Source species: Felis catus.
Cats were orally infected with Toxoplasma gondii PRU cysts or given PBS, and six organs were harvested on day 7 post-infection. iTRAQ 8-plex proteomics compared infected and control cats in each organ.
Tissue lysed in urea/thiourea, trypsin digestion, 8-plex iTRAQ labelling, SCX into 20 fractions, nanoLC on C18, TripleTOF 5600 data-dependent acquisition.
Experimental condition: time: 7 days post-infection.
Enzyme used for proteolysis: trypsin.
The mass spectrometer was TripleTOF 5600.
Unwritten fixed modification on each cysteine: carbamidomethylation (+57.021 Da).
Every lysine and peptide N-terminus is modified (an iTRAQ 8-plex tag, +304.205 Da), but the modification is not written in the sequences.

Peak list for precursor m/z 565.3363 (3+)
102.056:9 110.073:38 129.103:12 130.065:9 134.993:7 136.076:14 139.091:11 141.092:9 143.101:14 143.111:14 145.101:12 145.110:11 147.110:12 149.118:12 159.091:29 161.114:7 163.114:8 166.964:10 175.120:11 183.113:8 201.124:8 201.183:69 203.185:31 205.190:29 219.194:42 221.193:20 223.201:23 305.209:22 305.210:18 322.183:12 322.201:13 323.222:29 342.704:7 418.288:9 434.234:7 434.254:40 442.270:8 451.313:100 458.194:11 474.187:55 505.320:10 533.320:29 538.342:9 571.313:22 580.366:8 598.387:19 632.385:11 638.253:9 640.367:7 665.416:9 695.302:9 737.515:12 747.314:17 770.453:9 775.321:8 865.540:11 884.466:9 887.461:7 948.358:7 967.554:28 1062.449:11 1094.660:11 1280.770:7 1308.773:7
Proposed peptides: {"HELAEIVFK": "firm"}
Bonds covered: 6 of 8
Species: Felis catus
Residues whose order the peaks leave open: A4-E5, I6-V7
Identified fragments: 102.056 (imm. E), 110.073 (imm. H), 305.210 (tag ion), 342.704 (b3^2), 442.270 (b1), 451.313 (y1), 571.313 (b2), 598.387 (y2), 884.466 (b5)